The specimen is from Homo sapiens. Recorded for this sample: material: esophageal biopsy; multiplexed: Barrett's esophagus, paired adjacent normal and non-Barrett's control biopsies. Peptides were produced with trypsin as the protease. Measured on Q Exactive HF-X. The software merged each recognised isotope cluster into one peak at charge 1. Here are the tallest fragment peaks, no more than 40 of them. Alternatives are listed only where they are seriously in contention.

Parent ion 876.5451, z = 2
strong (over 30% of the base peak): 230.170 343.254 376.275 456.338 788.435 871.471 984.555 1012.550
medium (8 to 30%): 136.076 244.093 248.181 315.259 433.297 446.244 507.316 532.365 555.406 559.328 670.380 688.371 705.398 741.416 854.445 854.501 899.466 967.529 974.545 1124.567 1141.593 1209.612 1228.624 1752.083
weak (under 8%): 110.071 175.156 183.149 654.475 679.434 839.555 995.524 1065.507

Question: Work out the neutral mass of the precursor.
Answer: 1751.076 Da [(m/z − 1.00728) × 2].

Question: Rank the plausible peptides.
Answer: [TMT6plex]-ILVVNAAYFVGK[TMT6plex] [0.99]

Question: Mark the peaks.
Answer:
| m/z | ion |
|---|---|
| 230.170 | intact tag |
| 376.275 | y1 |
| 343.254 | b1 |
| 456.338 | b2 |
| 555.406 | b3 |
| 433.297 | y2 |
| 315.259 | a1 |
| 136.076 | Imm-Y |
| 1752.083 | p |
| 532.365 | y3 |
| 654.475 | b4 |
| 839.555 | b6 |
| 679.434 | y4 |

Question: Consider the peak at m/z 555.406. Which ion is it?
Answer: The annotation at m/z 555.406 is b3, which stands for the first 3 residues (ILV), charge 1+.

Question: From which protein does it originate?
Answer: Serpin B5 (SERPINB5, P36952), residues 159 to 170.

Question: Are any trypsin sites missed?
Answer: Missed cleavages: none.